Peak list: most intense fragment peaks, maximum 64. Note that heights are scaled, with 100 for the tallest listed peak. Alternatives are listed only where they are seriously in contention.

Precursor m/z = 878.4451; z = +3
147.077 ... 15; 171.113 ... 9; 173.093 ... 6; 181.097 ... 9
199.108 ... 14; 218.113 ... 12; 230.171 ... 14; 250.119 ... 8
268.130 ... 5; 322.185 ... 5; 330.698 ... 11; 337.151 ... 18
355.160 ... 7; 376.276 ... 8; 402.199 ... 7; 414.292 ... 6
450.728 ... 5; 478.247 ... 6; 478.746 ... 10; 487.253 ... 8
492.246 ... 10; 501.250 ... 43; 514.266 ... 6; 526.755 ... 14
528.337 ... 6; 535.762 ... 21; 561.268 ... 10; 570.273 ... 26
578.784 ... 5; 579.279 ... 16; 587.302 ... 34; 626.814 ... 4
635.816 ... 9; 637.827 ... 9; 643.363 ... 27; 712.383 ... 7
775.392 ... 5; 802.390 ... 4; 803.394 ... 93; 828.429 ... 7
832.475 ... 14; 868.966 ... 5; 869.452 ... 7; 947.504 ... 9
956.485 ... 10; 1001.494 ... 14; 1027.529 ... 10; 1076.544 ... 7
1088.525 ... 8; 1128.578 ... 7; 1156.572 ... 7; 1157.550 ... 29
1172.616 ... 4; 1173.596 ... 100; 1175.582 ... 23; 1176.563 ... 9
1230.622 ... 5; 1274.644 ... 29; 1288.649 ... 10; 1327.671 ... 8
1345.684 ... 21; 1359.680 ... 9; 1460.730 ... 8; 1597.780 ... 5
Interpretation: (+229.16)-AINDC(+57.02)PTSSLATPEDK(+229.16)EQAQ
Certainty: secure, 99%
Modified residues: a TMT 6/10/11-plex tag on the N-terminus, carbamidomethylation on C5 and a TMT 6/10/11-plex tag on K16 | Theoretical neutral mass: 2632.3056 Da | Mass error: +3.0 ppm | Matched intensity: 61% | Cleavages seen: 14 of 19 | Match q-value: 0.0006 | Termini: one end was not made by the enzyme | Order taken from the database: A1-I2, P6-T7, S9-L10, K16-Q18
Explained peaks:
m/z 147.077: y_1 +Q
m/z 218.113: y_2 +A
m/z 832.475: y_5 +K(+229.16)EQ
m/z 947.504: y_6 +D
m/z 1076.544: y_7 +E
m/z 1173.596: y_8 +P
m/z 587.302: y_8++
m/z 1274.644: y_9 +T
m/z 637.827: y_9++
m/z 1345.684: y_10 +A
m/z 414.292: b_2 +(+229.16)-AI
m/z 528.337: b_3 +N
m/z 643.363: b_4 +D
m/z 803.394: b_5 +C(+57.02)
m/z 1001.494: b_7 +PT
m/z 1088.525: b_8 +S
m/z 1288.649: b_10 +SL
m/z 1359.680: b_11 +A
m/z 1460.730: b_12 +T
m/z 1156.572: y_8-NH3
m/z 578.784: y_8-NH3++
m/z 1327.671: y_10-H2O
m/z 1157.550: b_9-H2O
m/z 171.113: PT-CO internal
m/z 173.093: AT internal
m/z 181.097: PT-H2O internal
m/z 199.108: PT internal
m/z 828.429: PEDK(+229.16)E internal
m/z 956.485: PEDK(+229.16)EQ internal
m/z 230.171: whole tag

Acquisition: Source organism: Rattus norvegicus. Conditions of this sample: material: adenohypophysis; multiplexed conditions: negative control and GnRH (gonadorelin) treated. Enzyme used for proteolysis: trypsin. Instrument: Q Exactive HF (fragmentation by HCD).